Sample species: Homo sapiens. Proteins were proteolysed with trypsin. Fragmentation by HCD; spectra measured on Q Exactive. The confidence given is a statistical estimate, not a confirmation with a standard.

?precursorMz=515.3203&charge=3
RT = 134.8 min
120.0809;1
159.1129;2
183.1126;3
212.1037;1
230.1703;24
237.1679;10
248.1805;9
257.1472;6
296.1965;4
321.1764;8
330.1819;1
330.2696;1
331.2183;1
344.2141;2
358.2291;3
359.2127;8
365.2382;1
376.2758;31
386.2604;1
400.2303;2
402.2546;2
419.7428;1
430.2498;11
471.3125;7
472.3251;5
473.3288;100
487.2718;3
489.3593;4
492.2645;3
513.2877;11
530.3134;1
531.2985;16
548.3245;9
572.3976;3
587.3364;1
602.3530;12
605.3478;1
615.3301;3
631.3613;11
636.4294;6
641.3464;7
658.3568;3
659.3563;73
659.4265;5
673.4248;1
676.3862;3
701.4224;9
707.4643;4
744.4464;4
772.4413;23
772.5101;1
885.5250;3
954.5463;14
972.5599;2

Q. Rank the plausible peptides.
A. [TMT6plex]-EATQILSVPK[TMT6plex] - 99%

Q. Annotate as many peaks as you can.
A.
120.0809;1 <?>
159.1129;2 <?>
183.1126;3 <?>
212.1037;1 <?>
230.1703;24 <intact tag>
237.1679;10 <y2(2+)>
248.1805;9 <?>
257.1472;6 <?>
296.1965;4 <?>
321.1764;8 <?>
330.1819;1 <?>
330.2696;1 <?>
331.2183;1 <a1>
344.2141;2 <?>
358.2291;3 <?>
359.2127;8 <b1>
365.2382;1 <?>
376.2758;31 <y1>
386.2604;1 <?>
400.2303;2 <?>
402.2546;2 <a2>
419.7428;1 <?>
430.2498;11 <b2>
471.3125;7 <?>
472.3251;5 <?>
473.3288;100 <y2>
487.2718;3 <?>
489.3593;4 <?>
492.2645;3 <?>
513.2877;11 <b3-H2O>
530.3134;1 <?>
531.2985;16 <b3>
548.3245;9 <?>
572.3976;3 <y3>
587.3364;1 <?>
602.3530;12 <?>
605.3478;1 <?>
615.3301;3 <?>
631.3613;11 <a4>
636.4294;6 <?>
641.3464;7 <b4-H2O>
658.3568;3 <?>
659.3563;73 <b4>
659.4265;5 <y4>
673.4248;1 <?>
676.3862;3 <?>
701.4224;9 <?>
707.4643;4 <?>
744.4464;4 <a5>
772.4413;23 <b5>
772.5101;1 <y5>
885.5250;3 <b6>
954.5463;14 <b7-H2O>
972.5599;2 <b7>
Likely co-fragmented peptide: [TMT6plex]-QLMVHAFIK[TMT6plex], charge 3, m/z 515.65; its peaks: b2 = 471.3125, y2 = 489.3593, b3 = 602.3530, y3 = 636.4294, b4 = 701.4224, y4 = 707.4643